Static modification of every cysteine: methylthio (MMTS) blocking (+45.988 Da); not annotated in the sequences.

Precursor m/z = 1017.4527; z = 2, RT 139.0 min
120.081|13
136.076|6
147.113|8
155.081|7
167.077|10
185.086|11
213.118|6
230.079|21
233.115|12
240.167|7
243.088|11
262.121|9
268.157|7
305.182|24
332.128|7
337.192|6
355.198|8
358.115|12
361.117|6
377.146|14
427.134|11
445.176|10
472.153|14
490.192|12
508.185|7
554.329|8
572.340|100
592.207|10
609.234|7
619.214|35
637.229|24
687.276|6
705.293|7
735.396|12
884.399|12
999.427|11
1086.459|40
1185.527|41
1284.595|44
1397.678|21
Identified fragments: 147.113: y1 +K; 305.182: y3 +SA; 572.340: y6 +PGI; 884.399: y8 +CY; 999.427: y9 +D; 1086.459: y10 +S; 1185.527: y11 +V; 1284.595: y12 +V; 1397.678: y13 +I; 637.229: b5; 554.329: y6-H2O; 472.153: b4-H2O; 619.214: b5-H2O; 609.234: a5; 155.081: int(PG); 230.079: int(DN); 262.121: int(NF); 355.198: int(PGIS); 361.117: int(MDN); 377.146: int(DNF); 508.185: int(MDNF); 120.081: imm. F; 136.076: imm. Y
Shortlist:
  EMDNFIVVSDCYPGISAK (prob. 99%)
Modified residues: only the fixed ones
Monoisotopic mass: 2032.8944 Da
Backbone bonds with an ion: 9 of 17
Observed mass: 2032.891 Da

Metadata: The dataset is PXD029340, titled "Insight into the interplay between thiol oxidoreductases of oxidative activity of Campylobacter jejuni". The analysed material came from Campylobacter jejuni subsp. jejuni 81116. Protein cleavage by trypsin. Measured on Q Exactive.